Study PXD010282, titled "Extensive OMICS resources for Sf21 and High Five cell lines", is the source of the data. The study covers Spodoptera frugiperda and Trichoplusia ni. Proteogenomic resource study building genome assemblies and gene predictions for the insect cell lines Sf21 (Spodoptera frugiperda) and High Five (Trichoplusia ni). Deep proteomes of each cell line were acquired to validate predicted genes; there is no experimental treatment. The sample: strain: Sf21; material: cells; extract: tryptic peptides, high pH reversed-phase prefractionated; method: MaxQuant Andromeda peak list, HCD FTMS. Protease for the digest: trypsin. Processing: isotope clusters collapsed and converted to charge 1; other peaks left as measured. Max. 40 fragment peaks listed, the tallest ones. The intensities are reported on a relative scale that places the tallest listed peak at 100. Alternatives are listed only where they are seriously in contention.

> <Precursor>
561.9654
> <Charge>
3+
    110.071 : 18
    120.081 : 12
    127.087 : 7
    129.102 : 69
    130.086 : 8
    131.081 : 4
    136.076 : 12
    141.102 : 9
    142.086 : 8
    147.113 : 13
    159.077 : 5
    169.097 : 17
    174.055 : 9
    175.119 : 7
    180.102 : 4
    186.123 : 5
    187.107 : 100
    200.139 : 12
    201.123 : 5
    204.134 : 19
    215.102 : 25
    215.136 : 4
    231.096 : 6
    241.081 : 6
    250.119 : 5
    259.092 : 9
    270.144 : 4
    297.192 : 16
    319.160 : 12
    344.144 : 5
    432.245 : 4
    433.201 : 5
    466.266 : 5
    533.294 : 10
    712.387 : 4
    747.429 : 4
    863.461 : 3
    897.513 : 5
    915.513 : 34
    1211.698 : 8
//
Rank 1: DVEEPAKPATLTIN[Deamidated]GK - very strong
Mods: deamidation on N14; Monoisotopic mass: 1682.8727 Da; Error: +1.0 ppm; Matched intensity: 76%; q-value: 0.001; Precursor neutral mass: 1682.874 Da
Peak identities:
m/z 147.113: y1
m/z 204.134: y2
m/z 319.160: y3
m/z 432.245: y4
m/z 533.294: y5
m/z 747.429: y7
m/z 915.513: y9
m/z 1211.698: y12
m/z 215.102: b2
m/z 344.144: b3
m/z 129.102: y1-H2O
m/z 130.086: y1-NH3
m/z 186.123: y2-H2O
m/z 187.107: a2
m/z 141.102: internal PA-CO
m/z 169.097: internal PA
m/z 200.139: internal AK
m/z 231.096: internal EE-CO
m/z 241.081: internal EE-H2O
m/z 259.092: internal EE
m/z 270.144: internal PAT
m/z 297.192: internal PAK